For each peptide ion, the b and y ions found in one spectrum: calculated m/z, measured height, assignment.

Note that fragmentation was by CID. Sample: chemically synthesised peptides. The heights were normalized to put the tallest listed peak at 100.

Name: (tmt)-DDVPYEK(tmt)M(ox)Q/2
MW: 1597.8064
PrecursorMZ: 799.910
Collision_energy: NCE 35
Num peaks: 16
345.197 36 b1
460.224 100 b2
520.768 3 y6++
559.292 50 b3
651.370 11 y3
653.358 16 b7++
656.345 2 b4
726.876 39 b8++
780.412 2 y4
819.409 4 b5
943.476 2 y5
948.451 16 b6
1040.528 44 y6
1139.597 36 y7
1254.624 21 y8
1305.709 3 b7

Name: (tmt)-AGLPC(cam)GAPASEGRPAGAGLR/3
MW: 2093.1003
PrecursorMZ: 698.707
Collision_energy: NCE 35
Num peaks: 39
301.207 15 b1
321.190 4 y7++
345.224 4 y3
358.229 43 b2
399.241 1 y8++
416.262 3 y4
427.751 51 y9++
471.313 82 b3
473.283 8 y5
492.273 3 y10++
535.789 1 y11++
544.320 4 y6
568.366 3 b4
619.834 22 y13++
641.373 62 y7
655.352 7 y14++
683.863 14 y15++
727.375 36 b13++
728.396 9 b5
763.878 9 y16++
785.418 19 b6
797.474 3 y8
811.420 7 b15++
812.405 100 y17++
839.930 4 b16++
854.495 8 y9
856.455 54 b7
868.947 12 y18++
875.449 7 b17++
897.457 55 y19++
903.960 24 b18++
953.508 3 b8
960.502 57 b19++
983.538 5 y10
1024.545 4 b9
1111.577 1 b10
1238.660 3 y13
1240.619 15 b11
1297.641 1 b12

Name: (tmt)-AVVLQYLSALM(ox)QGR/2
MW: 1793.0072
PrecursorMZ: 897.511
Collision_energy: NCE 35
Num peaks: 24
301.207 35 b1
360.199 6 y3
400.276 74 b2
499.344 92 b3
507.234 7 y4
612.428 68 b4
620.318 9 y5
691.356 15 y6
697.877 3 y12++
740.487 100 b5
778.388 42 y7
903.550 55 b6
1016.634 73 b7
1054.535 53 y9
1103.666 35 b8
1174.703 16 b9
1182.594 55 y10
1287.787 33 b10
1295.678 60 y11
1394.746 45 y12
1434.823 7 b11
1493.814 24 y13
1562.881 3 b12
1619.903 4 b13

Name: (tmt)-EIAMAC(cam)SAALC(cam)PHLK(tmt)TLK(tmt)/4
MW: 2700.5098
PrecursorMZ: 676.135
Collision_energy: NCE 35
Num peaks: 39
359.213 2 b1
376.276 8 y1
399.941 7 y6+++
432.292 9 y7+++
472.297 3 b2
474.336 9 y4++
485.635 4 y8+++
489.360 4 y2
523.330 29 y9+++
530.878 10 y5++
543.334 23 b3
547.009 5 y10+++
570.688 6 y11+++
590.407 6 y3
599.408 19 y6++
647.934 100 y7++
653.042 8 y13+++
720.402 3 y15+++
727.950 42 y8++
738.393 3 b16+++
744.081 3 y16+++
745.412 14 b5
776.088 5 b17+++
781.775 2 y17+++
784.492 36 y9++
820.010 30 y10++
821.391 13 b13++
855.529 14 y11++
877.933 3 b14++
899.045 10 y12++
905.442 5 b6
947.665 1 y4
979.060 3 y13++
992.474 2 b7
1014.579 2 y14++
1063.511 4 b8
1134.548 5 b9
1247.633 3 b10
1407.663 1 b11

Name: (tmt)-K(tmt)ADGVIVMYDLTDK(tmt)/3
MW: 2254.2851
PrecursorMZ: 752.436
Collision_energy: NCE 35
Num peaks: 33
376.276 28 y1
387.250 27 b3++
415.760 9 b4++
465.295 23 b5++
491.303 20 y2
492.266 8 y6++
521.837 36 b6++
557.786 4 y7++
571.371 100 b7++
587.428 2 b1
592.350 40 y3
636.891 66 b8++
663.862 1 y9++
705.434 30 y4
713.397 1 y10++
718.423 28 b9++
773.492 6 b3
775.936 97 b10++
820.461 30 y5
830.514 1 b4
832.478 40 b11++
834.939 2 y13++
883.002 20 b12++
929.582 6 b5
940.516 23 b13++
983.525 27 y6
1042.666 8 b6
1114.565 14 y7
1141.734 5 b7
1213.634 6 y8
1272.775 2 b8
1326.718 2 y9
1482.807 3 y11